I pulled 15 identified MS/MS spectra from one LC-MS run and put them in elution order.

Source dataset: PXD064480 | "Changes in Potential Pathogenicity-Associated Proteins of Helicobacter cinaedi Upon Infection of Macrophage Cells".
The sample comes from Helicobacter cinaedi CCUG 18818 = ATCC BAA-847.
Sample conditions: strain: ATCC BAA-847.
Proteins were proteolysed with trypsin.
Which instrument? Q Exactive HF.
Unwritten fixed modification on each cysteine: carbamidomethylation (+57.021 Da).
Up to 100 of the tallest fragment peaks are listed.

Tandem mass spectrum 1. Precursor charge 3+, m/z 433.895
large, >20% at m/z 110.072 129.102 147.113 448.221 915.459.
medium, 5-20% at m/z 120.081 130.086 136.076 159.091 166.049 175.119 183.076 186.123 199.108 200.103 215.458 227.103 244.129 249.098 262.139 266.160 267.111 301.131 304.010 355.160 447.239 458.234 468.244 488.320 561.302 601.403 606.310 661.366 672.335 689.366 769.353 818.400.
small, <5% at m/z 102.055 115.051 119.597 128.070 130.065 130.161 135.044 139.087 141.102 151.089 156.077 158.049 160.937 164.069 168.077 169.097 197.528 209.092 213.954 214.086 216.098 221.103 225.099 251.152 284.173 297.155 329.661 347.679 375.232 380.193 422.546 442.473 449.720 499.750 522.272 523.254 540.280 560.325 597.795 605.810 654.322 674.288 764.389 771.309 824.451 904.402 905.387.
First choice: AQGKPEQIWDK
Estimated confidence: firm, 99%
Matched intensity: 55%
Assigned peaks:
y1-H2O	129.102
y7	915.459
y3	448.221
y1	147.113
int(PEQ)	355.160
y7²⁺	458.234
y1-NH3	130.086
y2	262.139
b2-NH3	183.076
y10-NH3²⁺	606.310
int(PEQI)	468.244
y4	561.302
b2	200.103
imm W	159.091
y5	689.366
int(PEQIWD)	769.353
y6	818.400
y5-NH3	672.335
y2-H2O	244.129
y10-H2O²⁺	605.810
y8²⁺	522.272
int(PEQIW)	654.322
imm E	102.055
b6-H2O²⁺	297.155
y3-NH3²⁺	216.098
y7-NH3²⁺	449.720

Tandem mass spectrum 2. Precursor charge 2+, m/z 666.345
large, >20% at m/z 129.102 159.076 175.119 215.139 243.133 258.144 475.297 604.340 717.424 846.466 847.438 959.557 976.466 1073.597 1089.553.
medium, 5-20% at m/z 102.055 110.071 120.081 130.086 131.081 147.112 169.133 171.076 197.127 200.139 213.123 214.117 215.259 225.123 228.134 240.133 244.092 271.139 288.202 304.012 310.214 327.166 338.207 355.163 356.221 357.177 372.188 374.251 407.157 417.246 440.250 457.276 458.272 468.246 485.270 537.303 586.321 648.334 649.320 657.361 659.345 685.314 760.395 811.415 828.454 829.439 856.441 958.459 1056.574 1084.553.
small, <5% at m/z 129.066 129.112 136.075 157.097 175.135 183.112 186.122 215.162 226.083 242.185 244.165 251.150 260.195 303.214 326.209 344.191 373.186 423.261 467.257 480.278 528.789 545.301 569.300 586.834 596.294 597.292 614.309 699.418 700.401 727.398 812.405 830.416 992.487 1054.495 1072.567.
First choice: EIIESTNQEIR
Estimated confidence: firm, 99%
Matched intensity: 28%
Assigned peaks:
a2	215.139
y8	976.466
b2	243.133
y1	175.119
y9	1089.553
y6-NH3²⁺	372.188
y6	760.395
y8-H2O	958.459
y2	288.202
y5	659.345
b2-H2O	225.123
b3-H2O	338.207
b3	356.221
a1	102.055
y3	417.246
y4	545.301
imm R	129.112
Likely interfering peptide: TGVNLEIETAKR, 2+, precursor 665.87. Ions: b2 159.076, b3 258.144, y2 303.214, y3 374.251, y4 475.297, b5 485.270, y5 604.340, y6 717.424, b7 727.398, y7 846.466, b8 856.441, y8 959.557, y9 1073.597

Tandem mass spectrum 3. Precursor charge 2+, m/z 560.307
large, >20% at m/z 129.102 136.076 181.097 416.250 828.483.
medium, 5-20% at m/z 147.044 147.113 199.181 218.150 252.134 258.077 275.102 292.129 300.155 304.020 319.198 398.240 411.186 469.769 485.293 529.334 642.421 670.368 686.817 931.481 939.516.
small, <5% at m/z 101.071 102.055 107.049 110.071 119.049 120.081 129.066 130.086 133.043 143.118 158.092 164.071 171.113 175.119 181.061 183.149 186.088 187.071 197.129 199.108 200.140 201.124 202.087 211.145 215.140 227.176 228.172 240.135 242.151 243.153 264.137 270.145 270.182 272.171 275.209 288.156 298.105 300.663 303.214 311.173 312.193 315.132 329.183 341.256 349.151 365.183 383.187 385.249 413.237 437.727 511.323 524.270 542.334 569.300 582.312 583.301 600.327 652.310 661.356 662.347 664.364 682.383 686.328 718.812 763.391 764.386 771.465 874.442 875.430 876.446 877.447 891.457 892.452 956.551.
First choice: YQGEILPTAK
Estimated confidence: firm, 99%
Matched intensity: 72%
Assigned peaks:
imm Y	136.076
y4	416.250
int(PT-H2O)	181.097
y8	828.483
y1-H2O	129.102
b2	292.129
y5	529.334
int(GEI)	300.155
y4-H2O	398.240
b2-NH3	275.102
y2	218.150
y9-NH3	939.516
y6	642.421
y9-H2O²⁺	469.769
int(PTA-H2O)	252.134
y1	147.113
y3	319.198
int(IL-CO)	199.181
int(PTA)	270.145
y7	771.465
b3	349.151
y1-NH3	130.086
int(GEIL)	413.237
int(GE)	187.071
y5-H2O	511.323
y9	956.551
int(PT)	199.108
imm Q	101.071
y2-H2O	200.140
int(IL)	227.176
int(QGE)	315.132
int(LP)	211.145
int(PT-CO)	171.113
int(QG)	186.088
a2	264.137
int(LP-CO)	183.149
int(LPT)	312.193
y2-NH3	201.124
imm E	102.055
int(QG-CO)	158.092

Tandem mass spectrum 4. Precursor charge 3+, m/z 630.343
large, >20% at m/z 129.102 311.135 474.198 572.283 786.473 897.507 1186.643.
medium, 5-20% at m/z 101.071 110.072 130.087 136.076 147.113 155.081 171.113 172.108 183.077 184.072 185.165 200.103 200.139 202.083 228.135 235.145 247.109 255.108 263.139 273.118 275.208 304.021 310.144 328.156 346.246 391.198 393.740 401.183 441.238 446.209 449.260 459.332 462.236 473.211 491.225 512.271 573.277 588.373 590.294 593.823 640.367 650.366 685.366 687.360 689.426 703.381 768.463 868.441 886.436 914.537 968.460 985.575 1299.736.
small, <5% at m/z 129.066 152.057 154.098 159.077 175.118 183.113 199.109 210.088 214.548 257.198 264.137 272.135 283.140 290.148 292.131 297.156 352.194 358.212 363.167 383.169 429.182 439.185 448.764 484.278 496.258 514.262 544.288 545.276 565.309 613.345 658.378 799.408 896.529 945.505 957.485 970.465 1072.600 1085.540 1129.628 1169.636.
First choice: QAQYVIGGSAQPTEIAKK
Estimated confidence: firm, 99%
Matched intensity: 82%
Assigned peaks:
y7	786.473
b3-NH3	311.135
y1-H2O	129.102
y12	1186.643
b5-H2O	572.283
b4-NH3	474.198
y8-NH3	897.507
a1	101.071
b3	328.156
b2	200.103
imm Y	136.076
int(AK)	200.139
b5	590.294
y12²⁺	593.823
y7²⁺	393.740
y1	147.113
y3	346.246
b5-NH3	573.277
b6-H2O	685.366
int(PTEIA)	512.271
b2-NH3	183.077
y13²⁺	650.366
y4	459.332
b4-H2O	473.211
int(PTEIAK)	640.367
int(PTEI)	441.238
y6	689.426
int(YV-CO)	235.145
b4	491.225
y1-NH3	130.087
y2	275.208
int(GGSA)	273.118
y9	985.575
b9-H2O	886.436
int(GGS-H2O)	184.072
int(YV)	263.139
y7-H2O	768.463
y8-NH3²⁺	449.260
a2	172.108
int(IG)	171.113
int(IGG)	228.135
y8	914.537
int(QYV)	391.198
b6	703.381
y5	588.373
int(GGS)	202.083
int(AQYV)	462.236
y13	1299.736
y8-H2O²⁺	448.764
b8-H2O	799.408
int(QY)	292.131
b10-H2O	957.485
int(PT)	199.109
int(AQP)	297.156
y11	1129.628
y10	1072.600
b11-H2O	1085.540
int(AQY)	363.167
int(QY-CO)	264.137
y9-H2O²⁺	484.278
y8-H2O	896.529
y12-NH3	1169.636
y2-H2O	257.198
y11²⁺	565.309
int(SA)	159.077

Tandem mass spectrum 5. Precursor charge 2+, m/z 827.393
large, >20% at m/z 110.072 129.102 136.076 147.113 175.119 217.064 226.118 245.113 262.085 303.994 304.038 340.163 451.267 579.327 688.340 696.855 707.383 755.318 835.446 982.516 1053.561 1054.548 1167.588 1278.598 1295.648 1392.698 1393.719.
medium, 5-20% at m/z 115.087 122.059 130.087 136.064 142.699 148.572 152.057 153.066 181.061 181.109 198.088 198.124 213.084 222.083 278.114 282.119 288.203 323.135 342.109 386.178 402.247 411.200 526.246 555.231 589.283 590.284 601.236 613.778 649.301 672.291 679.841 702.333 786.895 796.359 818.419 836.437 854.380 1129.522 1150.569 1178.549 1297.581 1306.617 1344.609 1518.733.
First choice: M(ox)NPQNAFQQQYIR
Estimated confidence: firm, 99%
Matched intensity: 52%
Assigned peaks:
y9	1167.588
y11	1392.698
y7	982.516
b2	262.085
y8	1053.561
y6	835.446
int(PQ)	226.118
y11²⁺	696.855
y10	1295.648
y1	175.119
int(NPQ)	340.163
y5	707.383
imm Y	136.076
y3	451.267
y4	579.327
y11-NH3²⁺	688.340
y9-NH3	1150.569
int(PQNA)	411.200
y6-NH3	818.419
int(PQ-CO)	198.124
b2-CH4SO	198.088
y2	288.203
b5	601.236
b3-NH3	342.109

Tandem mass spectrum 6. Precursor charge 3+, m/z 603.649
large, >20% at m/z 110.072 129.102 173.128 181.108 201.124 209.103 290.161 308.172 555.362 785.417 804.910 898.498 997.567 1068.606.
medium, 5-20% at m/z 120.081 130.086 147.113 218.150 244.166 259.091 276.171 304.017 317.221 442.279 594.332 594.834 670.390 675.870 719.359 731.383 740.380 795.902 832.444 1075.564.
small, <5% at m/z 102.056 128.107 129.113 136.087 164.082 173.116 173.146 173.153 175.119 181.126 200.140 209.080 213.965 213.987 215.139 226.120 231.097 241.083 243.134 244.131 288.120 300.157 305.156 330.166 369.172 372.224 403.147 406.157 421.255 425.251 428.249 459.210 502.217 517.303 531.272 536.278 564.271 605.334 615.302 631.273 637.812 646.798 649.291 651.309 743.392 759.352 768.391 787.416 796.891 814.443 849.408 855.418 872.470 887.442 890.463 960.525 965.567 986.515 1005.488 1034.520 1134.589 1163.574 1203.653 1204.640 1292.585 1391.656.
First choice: SLEEFKDKLDSAEVAK
Estimated confidence: firm, 99%
Matched intensity: 40%
Assigned peaks:
a2	173.128
b2	201.124
y1-H2O	129.102
y14²⁺	804.910
y2	218.150
y7	719.359
y12²⁺	675.870
y1	147.113
y10	1075.564
y8	832.444
y14-H2O²⁺	795.902
y1-NH3	130.086
y3	317.221
y13²⁺	740.380
imm F	120.081
y13-H2O²⁺	731.383
b3	330.166
y9	960.525
int(DSAE)	403.147
imm E	102.056
y11	1203.653
int(KDK)	372.224
b7	849.408
b4	459.210
y8-H2O	814.443
int(SAE)	288.120
y4-H2O	428.249
y2-H2O	200.140
y5	517.303
int(AEV)	300.157
b11-H2O²⁺	637.812

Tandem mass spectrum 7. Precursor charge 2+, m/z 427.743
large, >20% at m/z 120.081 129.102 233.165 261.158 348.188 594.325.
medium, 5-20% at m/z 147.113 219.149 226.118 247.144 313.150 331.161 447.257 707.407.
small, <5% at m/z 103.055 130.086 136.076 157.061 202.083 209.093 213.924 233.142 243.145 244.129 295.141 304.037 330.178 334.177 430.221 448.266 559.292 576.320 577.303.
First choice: FLFVSNK
Estimated confidence: firm, 99%
Matched intensity: 92%
Assigned peaks:
imm F	120.081
a2	233.165
y3	348.188
b5	594.325
b2	261.158
y1-H2O	129.102
y4	447.257
int(FV-CO)	219.149
int(FV)	247.144
y1	147.113
y6	707.407
y3-NH3	331.161
y2-NH3	244.129
y3-H2O	330.178
int(SN)	202.083
int(FVS)	334.177
y1-NH3	130.086
y5-NH3	577.303
b2-H2O	243.145
b5-H2O	576.320
y4-NH3	430.221

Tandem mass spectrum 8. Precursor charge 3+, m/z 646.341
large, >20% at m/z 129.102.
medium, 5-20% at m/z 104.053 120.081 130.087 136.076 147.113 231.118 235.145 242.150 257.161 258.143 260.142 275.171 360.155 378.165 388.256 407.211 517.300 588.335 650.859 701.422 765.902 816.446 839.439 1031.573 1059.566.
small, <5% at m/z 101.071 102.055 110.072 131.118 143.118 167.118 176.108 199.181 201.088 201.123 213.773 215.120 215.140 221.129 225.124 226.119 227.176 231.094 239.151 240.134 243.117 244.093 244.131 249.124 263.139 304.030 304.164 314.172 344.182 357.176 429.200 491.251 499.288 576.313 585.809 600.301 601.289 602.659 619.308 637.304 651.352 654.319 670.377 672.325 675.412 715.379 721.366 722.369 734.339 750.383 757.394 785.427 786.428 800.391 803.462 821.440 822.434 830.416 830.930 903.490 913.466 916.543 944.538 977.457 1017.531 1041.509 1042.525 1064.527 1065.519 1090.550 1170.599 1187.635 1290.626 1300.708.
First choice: MKFTELQDKDIAELQK
Estimated confidence: firm, 99%
Matched intensity: 65%
Assigned peaks:
y1-H2O	129.102
y14²⁺	839.439
y7	816.446
y2-NH3	258.143
y1	147.113
int(FTE)	378.165
y5	588.335
y13²⁺	765.902
b2	260.142
int(FTE-H2O)	360.155
y1-NH3	130.087
y9	1059.566
imm M	104.053
imm F	120.081
y3	388.256
b3	407.211
y2	275.171
y2-H2O	257.161
y6	701.422
y11²⁺	650.859
y4	517.300
y8	944.538
y10	1187.635
y14-NH3²⁺	830.930
imm Q	101.071
y10-NH3	1170.599
int(FTEL)	491.251
y15²⁺	903.490
y12²⁺	715.379
int(DIAE)	429.200
b2-NH3	243.117
int(TEL)	344.182
int(IAE)	314.172
y13-NH3²⁺	757.394
b6	750.383
y10-NH3²⁺	585.809
b5	637.304
y11	1300.708
y15³⁺	602.659
imm E	102.055
int(LQD)	357.176
y4-H2O	499.288

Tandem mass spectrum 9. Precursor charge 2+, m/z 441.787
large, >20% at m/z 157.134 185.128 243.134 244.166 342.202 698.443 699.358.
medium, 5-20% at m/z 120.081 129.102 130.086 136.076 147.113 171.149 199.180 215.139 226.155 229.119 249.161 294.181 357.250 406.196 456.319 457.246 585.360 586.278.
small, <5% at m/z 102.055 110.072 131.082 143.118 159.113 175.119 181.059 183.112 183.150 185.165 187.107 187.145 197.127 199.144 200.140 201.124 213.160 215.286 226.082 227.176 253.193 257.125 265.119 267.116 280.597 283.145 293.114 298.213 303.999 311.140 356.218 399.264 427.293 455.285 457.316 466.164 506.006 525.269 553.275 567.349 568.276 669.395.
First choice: ALLEVLPK
Estimated confidence: firm, 99%
Matched intensity: 71%
Assigned peaks:
a2	157.134
y2	244.166
int(LE)	243.134
y6	698.443
b2	185.128
int(LEV)	342.202
y1	147.113
y1-H2O	129.102
y5	585.360
y3	357.250
int(LE-CO)	215.139
y4	456.319
y2-H2O	226.155
int(LL-CO)	199.180
y1-NH3	130.086
int(EV)	229.119
int(LL)	227.176
int(VL-CO)	185.165
int(EV-CO)	201.124
y5-H2O	567.349
int(LLEV)	455.285
int(LLE)	356.218
b3	298.213
int(VL)	213.160
imm E	102.055

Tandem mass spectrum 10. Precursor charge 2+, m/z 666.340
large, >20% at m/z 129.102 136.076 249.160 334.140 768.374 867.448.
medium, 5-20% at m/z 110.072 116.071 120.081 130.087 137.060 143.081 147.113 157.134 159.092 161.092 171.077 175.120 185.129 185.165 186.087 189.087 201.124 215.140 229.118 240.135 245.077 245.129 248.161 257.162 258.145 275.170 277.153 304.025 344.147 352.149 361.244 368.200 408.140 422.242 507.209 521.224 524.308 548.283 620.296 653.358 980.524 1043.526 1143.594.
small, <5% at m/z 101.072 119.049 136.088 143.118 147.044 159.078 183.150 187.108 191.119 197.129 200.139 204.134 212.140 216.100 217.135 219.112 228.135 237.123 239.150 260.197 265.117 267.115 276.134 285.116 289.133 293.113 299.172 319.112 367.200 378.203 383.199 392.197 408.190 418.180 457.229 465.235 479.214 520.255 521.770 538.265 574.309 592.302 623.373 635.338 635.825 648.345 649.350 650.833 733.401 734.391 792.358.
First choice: STYLVDEYITK
Estimated confidence: firm, 99%
Matched intensity: 48%
Assigned peaks:
imm Y	136.076
y1-H2O	129.102
y7	867.448
b3-H2O	334.140
y6	768.374
y1	147.113
y8	980.524
int(DEY)	408.140
y2	248.161
y5	653.358
y1-NH3	130.087
b3	352.149
y4	524.308
y3	361.244
b2-H2O	171.077
b2	189.087
y9	1143.594
int(VDEY)	507.209
a2	161.092
int(VDE)	344.147
int(DEYI)	521.224
y5-H2O	635.338
b4	465.235
int(LVDE)	457.229
int(TYL)	378.203

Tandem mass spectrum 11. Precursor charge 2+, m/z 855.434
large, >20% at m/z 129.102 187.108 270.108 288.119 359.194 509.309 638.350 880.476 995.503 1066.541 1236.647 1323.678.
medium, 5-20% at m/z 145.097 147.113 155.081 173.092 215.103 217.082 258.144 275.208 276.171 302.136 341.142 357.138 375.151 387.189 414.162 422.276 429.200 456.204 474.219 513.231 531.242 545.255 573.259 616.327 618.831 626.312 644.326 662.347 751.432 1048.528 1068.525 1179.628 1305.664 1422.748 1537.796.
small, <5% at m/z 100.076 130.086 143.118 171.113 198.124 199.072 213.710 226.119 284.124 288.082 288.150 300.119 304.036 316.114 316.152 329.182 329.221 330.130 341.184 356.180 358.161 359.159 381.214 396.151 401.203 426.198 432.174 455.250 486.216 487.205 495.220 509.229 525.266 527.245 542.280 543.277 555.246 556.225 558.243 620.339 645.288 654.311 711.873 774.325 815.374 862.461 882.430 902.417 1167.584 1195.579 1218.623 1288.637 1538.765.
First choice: ATDVSGIADEIESFKK
Estimated confidence: firm, 99%
Matched intensity: 82%
Assigned peaks:
y12	1323.678
y9	1066.541
b3	288.119
b3-H2O	270.108
y11	1236.647
int(VS)	187.108
y4	509.309
y8	995.503
a4	359.194
y7	880.476
y5	638.350
y1-H2O	129.102
b2-H2O	155.081
y10	1179.628
b4	387.189
y6	751.432
y2	275.208
b2	173.092
b6	531.242
y12²⁺	662.347
a2	145.097
y3	422.276
b5	474.219
b6-H2O	513.231
int(DVS)	302.136
int(TD)	217.082
int(SGI)	258.144
y13	1422.748
int(DV)	215.103
b7-H2O	626.312
y1	147.113
int(IADE)	429.200
y11²⁺	618.831
b7	644.326
int(FK)	276.171
y12-H2O	1305.664
y9-H2O	1048.528
a7	616.327
int(TDV)	316.152
y13²⁺	711.873
y5-H2O	620.339
int(SGIA)	329.182
y7-H2O	862.461
int(ADE)	316.114
int(TD-H2O)	199.072
int(DEIE)	487.205
int(GI-CO)	143.118
int(GI)	171.113
int(DVS-H2O)	284.124
int(DVSG)	359.159
int(DEI)	358.161
y9-NH3²⁺	525.266
y1-NH3	130.086

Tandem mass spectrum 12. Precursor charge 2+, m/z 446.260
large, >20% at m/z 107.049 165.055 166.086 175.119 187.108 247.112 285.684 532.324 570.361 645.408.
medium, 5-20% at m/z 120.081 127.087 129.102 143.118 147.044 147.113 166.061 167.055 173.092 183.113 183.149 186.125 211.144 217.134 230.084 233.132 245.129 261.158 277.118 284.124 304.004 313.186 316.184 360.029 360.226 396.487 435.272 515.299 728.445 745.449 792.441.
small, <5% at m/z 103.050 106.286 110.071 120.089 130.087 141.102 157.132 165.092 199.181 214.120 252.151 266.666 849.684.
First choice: VM(ox)IPFLR
Estimated confidence: firm, 99%
Matched intensity: 37%
Assigned peaks:
y4	532.324
y5	645.408
b2	247.112
y1	175.119
imm F	120.081
y6-CH4SO	728.445
y4-NH3	515.299
b2-CH4SO	183.113
y6	792.441
y3	435.272
y4²⁺	266.666

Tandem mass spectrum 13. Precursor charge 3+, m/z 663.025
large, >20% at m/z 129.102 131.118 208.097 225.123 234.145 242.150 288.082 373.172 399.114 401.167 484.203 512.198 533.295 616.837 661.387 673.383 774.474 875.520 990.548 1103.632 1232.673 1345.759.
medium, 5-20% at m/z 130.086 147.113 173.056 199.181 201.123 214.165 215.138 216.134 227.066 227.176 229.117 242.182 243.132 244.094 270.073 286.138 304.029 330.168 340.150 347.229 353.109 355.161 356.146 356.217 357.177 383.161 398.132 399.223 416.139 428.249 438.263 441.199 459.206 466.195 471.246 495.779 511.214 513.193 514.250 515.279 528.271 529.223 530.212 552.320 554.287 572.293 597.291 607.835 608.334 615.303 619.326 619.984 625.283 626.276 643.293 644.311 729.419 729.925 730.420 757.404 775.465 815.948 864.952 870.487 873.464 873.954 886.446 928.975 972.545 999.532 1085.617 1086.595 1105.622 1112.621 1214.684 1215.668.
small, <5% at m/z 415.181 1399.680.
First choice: LQDGDIIEIDTLKGEISK
Estimated confidence: firm, 99%
Matched intensity: 67%
Assigned peaks:
int(DGD)	288.082
y11	1232.673
y9	990.548
y10	1103.632
b2	242.150
y5	533.295
int(DGDI)	401.167
b2-NH3	225.123
y12	1345.759
y6	661.387
y2	234.145
y8	875.520
y12²⁺	673.383
y1-H2O	129.102
b5-NH3	512.198
y11²⁺	616.837
y7	774.474
int(QD)	244.094
int(IE)	243.132
int(GDI)	286.138
int(TL)	215.138
y1	147.113
y10²⁺	552.320
y3	347.229
int(II-CO)	199.181
y15²⁺	815.948
y16²⁺	873.464
y5-H2O	515.279
y11-H2O²⁺ isotope	608.334
int(IS)	201.123
y1-NH3	130.086
b6-NH3	625.283
y11-H2O²⁺	607.835
y2-H2O	216.134
y10-H2O	1085.617
y9-H2O	972.545
y13²⁺ isotope	730.420
int(DG)	173.056
b3-NH3	340.150
b5-H2O	511.214
int(QDGD)	416.139
int(LKGE)	428.249
int(II)	227.176
int(IIE)	356.217
int(IDT)	330.168
y17-NH3²⁺	928.975
int(GDII)	399.223
int(DI)	229.117
y16-NH3²⁺	864.952
y13²⁺	729.925
y8²⁺	438.263
int(DIIE)	471.246
b5	529.223
b3	357.177
int(EIDT)	459.206
y9²⁺	495.779

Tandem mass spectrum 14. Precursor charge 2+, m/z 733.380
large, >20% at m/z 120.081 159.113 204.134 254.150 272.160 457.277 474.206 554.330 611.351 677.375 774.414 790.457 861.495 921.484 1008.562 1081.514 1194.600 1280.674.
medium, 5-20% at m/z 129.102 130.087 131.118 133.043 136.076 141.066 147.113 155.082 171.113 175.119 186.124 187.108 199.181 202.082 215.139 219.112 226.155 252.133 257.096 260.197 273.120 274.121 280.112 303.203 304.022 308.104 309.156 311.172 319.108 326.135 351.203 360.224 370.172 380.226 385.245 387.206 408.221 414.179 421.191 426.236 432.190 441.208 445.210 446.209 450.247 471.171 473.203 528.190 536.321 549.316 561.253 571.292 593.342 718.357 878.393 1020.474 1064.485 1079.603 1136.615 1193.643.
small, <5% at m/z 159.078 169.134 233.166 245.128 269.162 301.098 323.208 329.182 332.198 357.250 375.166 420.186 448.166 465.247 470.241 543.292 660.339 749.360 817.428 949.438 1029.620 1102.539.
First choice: GTILCFYGPPGVGK
Estimated confidence: firm, 99%
Matched intensity: 55%
Assigned peaks:
y6	554.330
b3-H2O	254.150
y7	611.351
imm F	120.081
y8	774.414
y10	1081.514
y9	921.484
y5	457.277
y2	204.134
b3	272.160
y11	1194.600
int(PPGVG)	408.221
int(LC)	274.121
y1	147.113
y1-H2O	129.102
y2-NH3	187.108
int(CF-CO)	280.112
int(PPGV)	351.203
int(CF)	308.104
y1-NH3	130.087
imm C(cam)	133.043
y4	360.224
y2-H2O	186.124
int(GP)	155.082
b2-H2O	141.066
b4	385.245
int(PGVG)	311.172
int(CFY)	471.171
int(GPPG)	309.156
y10-NH3	1064.485
int(CFYG)	528.190
int(TI)	215.139
y3	303.203
imm Y	136.076
int(GPP)	252.133
int(LCF)	421.191
int(ILC)	387.206
a4	357.250
b2	159.078
Likely interfering peptide: SVSGGAFAIQVGAFR, 2+, precursor 733.89. Ions: y1 175.119, y4 450.247, y5 549.316, y6 677.375, y7 790.457, y8 861.495, y9 1008.562, y10 1079.603, y11 1136.615, y12 1193.643, y13 1280.674

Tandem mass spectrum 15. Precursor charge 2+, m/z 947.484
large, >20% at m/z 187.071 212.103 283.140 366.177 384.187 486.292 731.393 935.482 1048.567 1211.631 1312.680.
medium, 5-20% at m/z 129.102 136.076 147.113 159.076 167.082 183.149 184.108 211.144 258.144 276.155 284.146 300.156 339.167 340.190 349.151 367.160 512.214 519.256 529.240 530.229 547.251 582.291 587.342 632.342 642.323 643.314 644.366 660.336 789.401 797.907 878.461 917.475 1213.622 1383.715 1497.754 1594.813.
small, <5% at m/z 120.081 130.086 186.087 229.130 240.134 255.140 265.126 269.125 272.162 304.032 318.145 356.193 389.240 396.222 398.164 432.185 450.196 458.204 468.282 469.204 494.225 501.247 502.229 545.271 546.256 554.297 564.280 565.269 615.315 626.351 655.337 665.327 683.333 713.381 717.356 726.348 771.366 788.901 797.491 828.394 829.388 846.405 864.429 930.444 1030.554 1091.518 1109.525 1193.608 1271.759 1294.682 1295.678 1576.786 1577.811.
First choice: DALPNATYIGFSGTPLEK
Estimated confidence: firm, 99%
Matched intensity: 77%
Assigned peaks:
y4	486.292
y9	935.482
int(PNA)	283.140
int(PN)	212.103
y10	1048.567
y11	1211.631
y7	731.393
b2	187.071
y12	1312.680
int(PNAT)	384.187
int(PNATY)	547.251
y8	878.461
y15	1594.813
y6	644.366
a2	159.076
y2	276.155
y13	1383.715
int(PNATYI)	660.336
y2-H2O	258.144
y1-H2O	129.102
y15-NH3²⁺	789.401
y9-H2O	917.475
b3	300.156
y15²⁺	797.907
y1	147.113
int(GFSG)	349.151
int(LP)	211.144
int(PN-CO)	184.108
y5	587.342
y14	1497.754
imm Y	136.076
b6	582.291
int(LP-CO)	183.149
y1-NH3	130.086
y4-H2O	468.282
y10-H2O	1030.554
int(NATY)	450.196
y3	389.240
y7-H2O	713.381
a6	554.297
b8	846.405
y15-H2O²⁺	788.901
b7	683.333
b8-H2O	828.394
a3	272.162
imm F	120.081
b7-H2O	665.327
b5-NH3	494.225
y6-H2O	626.351
int(NA)	186.087
int(ALPN)	396.222
b6-H2O	564.280
a7	655.337